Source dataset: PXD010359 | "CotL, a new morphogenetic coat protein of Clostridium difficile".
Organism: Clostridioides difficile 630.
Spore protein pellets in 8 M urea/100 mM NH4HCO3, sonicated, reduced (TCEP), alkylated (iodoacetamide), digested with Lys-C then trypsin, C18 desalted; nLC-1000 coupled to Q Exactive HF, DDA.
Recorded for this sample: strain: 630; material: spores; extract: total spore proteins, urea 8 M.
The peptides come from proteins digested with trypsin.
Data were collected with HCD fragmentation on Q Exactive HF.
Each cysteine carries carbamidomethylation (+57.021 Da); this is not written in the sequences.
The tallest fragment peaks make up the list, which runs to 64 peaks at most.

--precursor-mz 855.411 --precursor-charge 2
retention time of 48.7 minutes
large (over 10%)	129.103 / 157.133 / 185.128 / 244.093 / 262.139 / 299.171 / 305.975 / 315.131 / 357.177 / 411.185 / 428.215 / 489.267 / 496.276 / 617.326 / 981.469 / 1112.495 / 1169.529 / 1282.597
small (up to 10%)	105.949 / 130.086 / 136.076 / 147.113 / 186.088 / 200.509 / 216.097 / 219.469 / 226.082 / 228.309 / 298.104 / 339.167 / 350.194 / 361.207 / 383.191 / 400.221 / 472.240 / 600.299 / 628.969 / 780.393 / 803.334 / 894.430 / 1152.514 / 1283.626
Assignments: 147.113 = y1 +K; 262.139 = y2 +D; 361.207 = y3 +V; 489.267 = y4 +Q; 617.326 = y5 +Q; 780.393 = y6 +Y; 894.430 = y7 +N; 981.469 = y8 +S; 1112.495 = y9 +M; 1169.529 = y10 +G; 1282.597 = y11 +L; 185.128 = b2 +IA; 299.171 = b3 +N; 428.215 = b4 +E; 129.103 = y1-H2O; 130.086 = y1-NH3; 472.240 = y4-NH3; 600.299 = y5-NH3; 1152.514 = y10-NH3; 411.185 = b4-NH3; 157.133 = a2; 400.221 = a4; 186.088 = int(AN); 216.097 = int(NE-CO); 226.082 = int(NE-H2O); 244.093 = int(NE); 315.131 = int(ANE); 339.167 = int(NEL-H2O); 357.177 = int(NEL); 136.076 = immonium Y
Best candidate: IANELGMSNYQQVDK, firm, 99%
Formula: C72H116N20O26S
Calculated monoisotopic mass: 1708.8090 Da
Intensity explained: 87%
Bonds covered: 13 of 14
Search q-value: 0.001
From protein: Small, acid-soluble spore protein alpha (sspA, Q183C2)
Neutral mass: 1708.807 Da
Cleavage: one end was not made by the enzyme
Order taken from the database: I1-A2